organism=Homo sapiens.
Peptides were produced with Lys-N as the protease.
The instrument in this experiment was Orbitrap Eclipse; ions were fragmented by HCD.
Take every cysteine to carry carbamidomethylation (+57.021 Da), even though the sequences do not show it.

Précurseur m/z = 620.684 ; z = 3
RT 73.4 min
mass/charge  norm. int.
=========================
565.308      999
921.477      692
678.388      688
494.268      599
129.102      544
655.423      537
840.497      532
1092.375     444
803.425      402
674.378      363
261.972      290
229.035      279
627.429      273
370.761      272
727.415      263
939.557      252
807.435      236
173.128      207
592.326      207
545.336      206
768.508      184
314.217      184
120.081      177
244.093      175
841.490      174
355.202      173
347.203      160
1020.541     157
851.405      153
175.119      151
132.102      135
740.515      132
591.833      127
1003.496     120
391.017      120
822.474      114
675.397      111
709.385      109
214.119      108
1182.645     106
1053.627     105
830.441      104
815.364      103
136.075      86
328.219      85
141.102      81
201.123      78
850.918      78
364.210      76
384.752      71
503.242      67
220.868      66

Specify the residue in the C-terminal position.
R, that is, arginine.

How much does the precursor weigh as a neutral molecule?
With 1.00728 as the proton mass, (m/z − 1.00728) × 3 = 1859.030 Da.

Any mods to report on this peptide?
Modifications to report: none.

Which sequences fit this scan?
KVIGNQSLVNELAFTAR, secure

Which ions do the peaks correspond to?
175.119  y1
347.203  y3
494.268  y4
565.308  y5
678.388  y6
807.435  y7
921.477  y8
1020.541  y9
727.415  b7
364.210  b7²⁺
840.497  b8
939.557  b9
1182.645  b11
591.833  b11²⁺
709.385  b7-H2O
355.202  b7-H2O²⁺
822.474  b8-H2O
173.128  int(SL-CO)
201.123  int(SL)
214.119  int(VN)
244.093  int(NE)
120.081  F immonium

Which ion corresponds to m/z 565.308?
What appears at m/z 565.308 is y5, namely the last 5 residues (AFTAR), charge 1+.

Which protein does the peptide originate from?
Delta(3,5)-Delta(2,4)-dienoyl-CoA isomerase, mitochondrial (ECH1, Q13011), residues 214 to 230.

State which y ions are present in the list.
y1, y3, y4, y5, y6, y7, y8 and y9.